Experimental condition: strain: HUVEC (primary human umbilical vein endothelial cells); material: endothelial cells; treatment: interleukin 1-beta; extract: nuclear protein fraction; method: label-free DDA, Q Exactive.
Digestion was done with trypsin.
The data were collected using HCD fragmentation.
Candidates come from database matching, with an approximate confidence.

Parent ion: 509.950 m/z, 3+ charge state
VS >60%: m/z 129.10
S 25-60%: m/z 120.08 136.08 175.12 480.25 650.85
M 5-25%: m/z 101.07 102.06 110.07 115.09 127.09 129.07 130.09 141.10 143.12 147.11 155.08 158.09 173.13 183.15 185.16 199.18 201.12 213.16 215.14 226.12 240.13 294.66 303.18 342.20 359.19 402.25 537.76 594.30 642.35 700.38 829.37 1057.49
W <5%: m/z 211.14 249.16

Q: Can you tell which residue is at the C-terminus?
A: R, that is, arginine.

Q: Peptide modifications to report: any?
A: No, nothing to report.

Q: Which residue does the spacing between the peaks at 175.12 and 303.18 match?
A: The observed gap, 128.06, agrees with the residue mass of glutamine (Q), 128.06.

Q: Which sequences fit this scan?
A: KVILDLEEERQR
Confidence: 0.90

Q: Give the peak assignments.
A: y10^2 = 650.85, y1 = 175.12, y7^2 = 480.25, y11^2 = 700.38, y9^2 = 594.30, imm. E = 102.06, y2 = 303.18, imm. Q = 101.07, y8-NH3 = 1057.49, y8^2 = 537.76, y6-NH3 = 829.37, internal ILD = 342.20, y4^2 = 294.66, y5^2 = 359.19, y1-NH3 = 158.09, b2-NH3 = 211.14